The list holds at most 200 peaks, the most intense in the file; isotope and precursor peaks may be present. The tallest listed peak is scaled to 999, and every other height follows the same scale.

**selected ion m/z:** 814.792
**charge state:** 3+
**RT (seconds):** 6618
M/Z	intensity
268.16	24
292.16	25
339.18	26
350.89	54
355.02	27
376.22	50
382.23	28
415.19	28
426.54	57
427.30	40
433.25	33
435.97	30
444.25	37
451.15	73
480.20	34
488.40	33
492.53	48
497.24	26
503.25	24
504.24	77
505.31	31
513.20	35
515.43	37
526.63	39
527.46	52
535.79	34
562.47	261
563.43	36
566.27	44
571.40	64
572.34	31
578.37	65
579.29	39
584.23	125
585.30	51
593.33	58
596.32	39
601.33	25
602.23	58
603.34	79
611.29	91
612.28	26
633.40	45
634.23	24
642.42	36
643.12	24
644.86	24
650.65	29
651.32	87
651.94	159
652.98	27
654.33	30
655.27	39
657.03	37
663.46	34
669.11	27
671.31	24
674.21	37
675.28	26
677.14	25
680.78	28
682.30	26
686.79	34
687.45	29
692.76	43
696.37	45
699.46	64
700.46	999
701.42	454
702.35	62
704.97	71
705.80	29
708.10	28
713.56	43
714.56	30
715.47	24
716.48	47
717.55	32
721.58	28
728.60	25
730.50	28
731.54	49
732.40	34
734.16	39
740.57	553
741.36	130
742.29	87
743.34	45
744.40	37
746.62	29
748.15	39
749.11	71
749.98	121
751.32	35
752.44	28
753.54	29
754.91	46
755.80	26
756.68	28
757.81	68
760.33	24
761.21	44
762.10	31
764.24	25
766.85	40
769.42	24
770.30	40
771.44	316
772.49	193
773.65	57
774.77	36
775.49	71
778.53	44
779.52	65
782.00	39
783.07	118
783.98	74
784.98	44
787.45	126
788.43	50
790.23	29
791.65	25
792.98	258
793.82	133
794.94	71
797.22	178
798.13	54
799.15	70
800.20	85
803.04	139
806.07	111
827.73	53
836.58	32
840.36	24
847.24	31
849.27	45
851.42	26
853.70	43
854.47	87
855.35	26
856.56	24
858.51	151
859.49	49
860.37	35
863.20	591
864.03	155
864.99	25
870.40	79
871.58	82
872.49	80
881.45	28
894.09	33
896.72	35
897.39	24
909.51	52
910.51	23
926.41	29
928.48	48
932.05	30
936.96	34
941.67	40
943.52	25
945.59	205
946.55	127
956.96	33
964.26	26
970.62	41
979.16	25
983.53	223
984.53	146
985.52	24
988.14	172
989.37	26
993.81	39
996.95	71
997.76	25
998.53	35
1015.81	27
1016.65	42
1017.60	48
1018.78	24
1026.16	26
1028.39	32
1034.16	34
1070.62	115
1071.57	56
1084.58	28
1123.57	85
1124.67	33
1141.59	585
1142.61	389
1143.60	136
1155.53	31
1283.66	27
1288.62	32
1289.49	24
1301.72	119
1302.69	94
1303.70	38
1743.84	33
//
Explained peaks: 700.46 = y4+; 863.20 = b17-H2O++; 1141.59 = b10+; 740.57 = b14-H2O++; 701.42 = y4+ isotope; 1142.61 = b10+ isotope; 771.44 = y5+; 562.47 = b10-H2O++; 792.98 = b15++; 983.53 = b8+; 945.59 = y7+; 772.49 = y5+ isotope; 858.51 = y6+; 984.53 = b8+ isotope; 946.55 = y7+ isotope; 1301.72 = y11+; 1070.62 = b9+; 1302.69 = y11+ isotope; 611.29 = b4+; 651.32 = y11++; 1123.57 = b10-H2O+; 603.34 = y3+; 870.40 = b7+; 504.24 = y2+; 1071.57 = b9+ isotope; 376.22 = y1+; 859.49 = y6+ isotope; 1016.65 = y8+; 1124.67 = b10-H2O+ isotope; 505.31 = y2+ isotope; 415.19 = b2+; 612.28 = b4+ isotope
Peptide call: (tmt)-GQPVSTAISAPSTASSAPVQK(tmt), 0.99
Chemical formula: C100[13C]8H182N26[15N]2O35 | Theoretical neutral mass: 2441.3531 Da | Order not fixed by the main ion series: G1-Q2, P3-V4, S5-A7, P11-T13

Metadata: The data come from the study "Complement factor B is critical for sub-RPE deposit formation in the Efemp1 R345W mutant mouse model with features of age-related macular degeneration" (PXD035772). Biological source: Mus musculus. Digestion: trypsin. Fragment spectra were generated by CID and measured on Orbitrap Fusion Lumos. Fragment m/z values are accurate only to about 0.5.